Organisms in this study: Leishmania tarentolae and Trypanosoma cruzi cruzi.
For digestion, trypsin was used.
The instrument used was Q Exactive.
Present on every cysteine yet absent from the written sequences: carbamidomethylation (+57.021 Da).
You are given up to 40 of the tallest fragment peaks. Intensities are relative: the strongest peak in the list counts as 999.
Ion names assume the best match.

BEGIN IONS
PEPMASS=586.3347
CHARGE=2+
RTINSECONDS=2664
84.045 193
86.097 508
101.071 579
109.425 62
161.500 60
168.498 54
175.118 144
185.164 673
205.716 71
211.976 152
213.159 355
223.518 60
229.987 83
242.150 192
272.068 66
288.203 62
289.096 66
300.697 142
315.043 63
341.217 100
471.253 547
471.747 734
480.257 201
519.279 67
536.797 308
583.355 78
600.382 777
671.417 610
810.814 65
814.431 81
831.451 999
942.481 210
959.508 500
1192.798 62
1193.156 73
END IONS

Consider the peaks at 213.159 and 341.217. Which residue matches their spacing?
Observed difference: 128.058. Matching residue: glutamine (Q). Residue mass: 128.059.

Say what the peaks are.
84.045 is immonium Q-NH3, 86.097 is immonium L/I, 101.071 is immonium Q, 175.118 is y1, 185.164 is a2, 213.159 is b2, 242.150 is int(LQ), 288.203 is y2, 289.096 is int(QC), 300.697 is y5^2, 341.217 is b3, 471.253 is y8-H2O^2, 471.747 is y8-NH3^2, 480.257 is y8^2, 536.797 is y9^2, 583.355 is y5-NH3, 600.382 is y5, 671.417 is y6, 831.451 is y7, 942.481 is y8-NH3, 959.508 is y8

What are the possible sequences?
VLQCAPSKLR 99%

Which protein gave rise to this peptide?
Uncharacterized protein (C3747_85g226, A0A2V2WQN1, Trypanosoma cruzi), residues 159 to 168.

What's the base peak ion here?
Ion y7 is the peak at m/z 831.451: the last 7 residues (CAPSKLR), charge 1+.

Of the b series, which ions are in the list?
b2 and b3.

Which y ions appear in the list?
y1, y2, y5, y6, y7, y8 and y9.